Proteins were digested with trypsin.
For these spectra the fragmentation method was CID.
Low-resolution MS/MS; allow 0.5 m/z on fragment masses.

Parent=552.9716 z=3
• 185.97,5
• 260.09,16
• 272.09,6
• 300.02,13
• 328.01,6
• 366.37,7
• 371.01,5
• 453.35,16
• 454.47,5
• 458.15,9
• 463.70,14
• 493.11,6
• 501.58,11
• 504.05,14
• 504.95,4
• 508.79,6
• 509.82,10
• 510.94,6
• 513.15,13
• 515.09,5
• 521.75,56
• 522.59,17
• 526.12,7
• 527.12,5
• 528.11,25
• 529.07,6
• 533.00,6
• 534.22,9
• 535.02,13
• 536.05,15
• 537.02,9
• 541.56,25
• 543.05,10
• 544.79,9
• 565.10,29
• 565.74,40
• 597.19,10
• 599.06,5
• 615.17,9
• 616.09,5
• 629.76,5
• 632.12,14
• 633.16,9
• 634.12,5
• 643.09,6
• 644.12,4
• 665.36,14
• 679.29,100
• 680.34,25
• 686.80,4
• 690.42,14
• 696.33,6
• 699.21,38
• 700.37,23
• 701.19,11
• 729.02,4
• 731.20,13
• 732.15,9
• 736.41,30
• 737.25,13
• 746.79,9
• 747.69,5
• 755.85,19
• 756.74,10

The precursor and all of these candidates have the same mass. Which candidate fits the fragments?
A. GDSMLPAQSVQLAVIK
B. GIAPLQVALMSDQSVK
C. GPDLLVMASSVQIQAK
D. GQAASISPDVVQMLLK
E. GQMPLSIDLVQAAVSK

Answer: D

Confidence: near certain, 99%
Identified fragments: 521.75 y9++, 565.74 y10++, 699.21 b14++, 736.41 y14++, 528.11 b6, 755.85 b15++, 260.09 y2, 463.70 b10++, 632.12 y5, 665.36 y12++, 504.05 y4, 731.20 y6, 597.19 b7-H2O, 615.17 b7 or y5-NH3, 529.07 b6 isotope, 328.01 b4, 185.97 b2, 504.95 y4 isotope